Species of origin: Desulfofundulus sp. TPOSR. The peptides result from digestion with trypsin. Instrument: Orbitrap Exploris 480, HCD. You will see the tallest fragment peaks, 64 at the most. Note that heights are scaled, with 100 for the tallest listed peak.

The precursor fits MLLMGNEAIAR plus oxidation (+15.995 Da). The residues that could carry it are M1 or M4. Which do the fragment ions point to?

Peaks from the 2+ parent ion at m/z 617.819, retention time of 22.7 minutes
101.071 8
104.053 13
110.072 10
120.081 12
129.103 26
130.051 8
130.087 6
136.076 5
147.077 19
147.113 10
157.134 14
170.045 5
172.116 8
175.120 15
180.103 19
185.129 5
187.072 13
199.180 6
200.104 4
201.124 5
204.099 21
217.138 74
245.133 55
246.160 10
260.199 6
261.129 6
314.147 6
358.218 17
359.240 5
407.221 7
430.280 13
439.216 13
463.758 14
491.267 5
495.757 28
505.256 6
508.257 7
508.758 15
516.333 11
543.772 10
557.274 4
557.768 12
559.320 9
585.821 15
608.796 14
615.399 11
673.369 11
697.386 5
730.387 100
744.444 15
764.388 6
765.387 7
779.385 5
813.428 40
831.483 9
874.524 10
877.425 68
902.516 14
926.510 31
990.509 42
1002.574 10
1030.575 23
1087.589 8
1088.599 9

The modification must be on M4, not on M1, to fit b2 at 245.133, y8 at 877.425 and y9 at 990.509. Localized to M4: MLLM[Oxidation]GNEAIAR.

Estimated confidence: near certain
Assignments: y7 = 730.39; a2 = 217.14; y8 = 877.43; b2 = 245.13; y9 = 990.51; y8-CH4SO = 813.43; y9-CH4SO = 926.51; y9^2 = 495.76; b3 = 358.22; y1 = 175.12; precursor-CH4SO^2 = 585.82; int AI-CO = 157.13; y9-CH4SO^2 = 463.76; y4 = 430.28; immonium M = 104.05; y8^2 = 439.22; y6 = 673.37; y2 = 246.16; y5 = 559.32; int LM[Oxidation] = 261.13; b4 = 505.26; y3 = 359.24; int AI = 185.13